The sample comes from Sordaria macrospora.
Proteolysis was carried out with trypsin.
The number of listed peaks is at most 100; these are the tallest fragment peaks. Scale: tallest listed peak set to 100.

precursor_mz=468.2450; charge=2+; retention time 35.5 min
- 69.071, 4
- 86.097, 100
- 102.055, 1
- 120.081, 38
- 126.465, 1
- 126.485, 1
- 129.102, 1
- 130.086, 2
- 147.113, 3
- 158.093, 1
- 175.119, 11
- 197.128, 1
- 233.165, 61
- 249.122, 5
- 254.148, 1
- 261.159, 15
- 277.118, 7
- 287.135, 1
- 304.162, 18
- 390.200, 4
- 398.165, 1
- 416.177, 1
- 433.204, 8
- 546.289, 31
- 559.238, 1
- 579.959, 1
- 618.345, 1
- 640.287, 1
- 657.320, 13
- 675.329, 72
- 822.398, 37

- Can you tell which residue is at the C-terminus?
  The residue is arginine (R).

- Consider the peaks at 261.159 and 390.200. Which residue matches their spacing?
  A residue mass of 129.043, that of glutamate (E), matches the observed gap of 129.041.

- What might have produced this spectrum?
  IFEIEER
Reliability: 99%
Next best: none in contention

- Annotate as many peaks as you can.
  m/z 175.119: y1+
m/z 304.162: y2+
m/z 433.204: y3+
m/z 546.289: y4+
m/z 675.329: y5+
m/z 822.398: y6+
m/z 261.159: b2+
m/z 390.200: b3+
m/z 158.093: y1-NH3+
m/z 287.135: y2-NH3+
m/z 416.177: y3-NH3+
m/z 657.320: y5-H2O+
m/z 233.165: a2+
m/z 249.122: int(FE-CO)
m/z 277.118: int(FE)
m/z 86.097: L/I immonium
m/z 102.055: E immonium
m/z 120.081: F immonium

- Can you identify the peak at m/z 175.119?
  m/z 175.119 is y1+: the last residue (R), charge 1+.